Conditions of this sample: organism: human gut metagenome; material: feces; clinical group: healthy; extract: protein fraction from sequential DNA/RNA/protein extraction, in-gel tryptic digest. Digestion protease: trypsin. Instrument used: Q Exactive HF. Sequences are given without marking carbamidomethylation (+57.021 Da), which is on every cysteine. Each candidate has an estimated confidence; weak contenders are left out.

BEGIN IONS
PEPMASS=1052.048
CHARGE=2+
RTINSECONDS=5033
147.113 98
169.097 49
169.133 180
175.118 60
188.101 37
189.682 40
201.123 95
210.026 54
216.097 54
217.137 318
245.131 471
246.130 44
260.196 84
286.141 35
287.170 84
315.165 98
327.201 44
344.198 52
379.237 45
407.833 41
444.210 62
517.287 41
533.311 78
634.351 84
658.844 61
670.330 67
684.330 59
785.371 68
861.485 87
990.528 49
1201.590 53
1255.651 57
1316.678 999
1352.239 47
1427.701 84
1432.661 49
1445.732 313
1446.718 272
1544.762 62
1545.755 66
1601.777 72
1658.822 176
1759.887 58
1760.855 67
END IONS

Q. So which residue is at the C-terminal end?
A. Residue: lysine (K).

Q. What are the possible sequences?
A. LMVTGGVEPTQENLTSWIK
ID confidence: near certain, 99%

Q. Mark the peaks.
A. 147.113 (y1); 201.123 (internal-VT); 216.097 (internal-TGG); 217.137 (a2); 245.131 (b2); 260.196 (y2); 286.141 (internal-GVE); 315.165 (internal-VTGG); 344.198 (b3); 533.311 (y4); 634.351 (y5); 658.844 (y11(2+)); 861.485 (y7); 990.528 (y8); 1316.678 (y11); 1427.701 (y12-H2O); 1445.732 (y12); 1658.822 (y15); 1759.887 (y16)